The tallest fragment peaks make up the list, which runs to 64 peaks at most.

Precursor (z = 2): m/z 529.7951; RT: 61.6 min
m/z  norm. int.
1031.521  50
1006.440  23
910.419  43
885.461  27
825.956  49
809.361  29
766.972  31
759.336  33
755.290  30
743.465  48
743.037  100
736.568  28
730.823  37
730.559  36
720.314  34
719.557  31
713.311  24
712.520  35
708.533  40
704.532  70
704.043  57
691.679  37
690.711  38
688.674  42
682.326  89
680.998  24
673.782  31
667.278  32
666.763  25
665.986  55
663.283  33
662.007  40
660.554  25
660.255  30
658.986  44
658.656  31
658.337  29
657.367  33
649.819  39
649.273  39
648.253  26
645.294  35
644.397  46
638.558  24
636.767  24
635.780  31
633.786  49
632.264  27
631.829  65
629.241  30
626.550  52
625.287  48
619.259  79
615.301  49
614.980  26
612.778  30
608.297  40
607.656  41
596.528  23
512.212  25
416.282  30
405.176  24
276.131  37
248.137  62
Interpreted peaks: 416.282 [y4] | 644.397 [y6] | 743.465 [y7] | 512.212 [b4-H2O] | 625.287 [b5-H2O] | 682.326 [b6-H2O]
Best match: EWVDLGIVK
Probability correct: 90%
PTMs: none | Formula: C50H79N11O14 | Share of listed intensity explained: 11% | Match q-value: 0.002 | Species: Cuniculiplasma divulgatum

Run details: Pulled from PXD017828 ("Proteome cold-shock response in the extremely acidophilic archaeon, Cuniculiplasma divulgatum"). The specimen is from Cuniculiplasma divulgatum. Sample conditions: strain: S5 (JCM 30642T); material: cells; medium: modified DSMZ medium 88. Digestion of the proteins employed trypsin.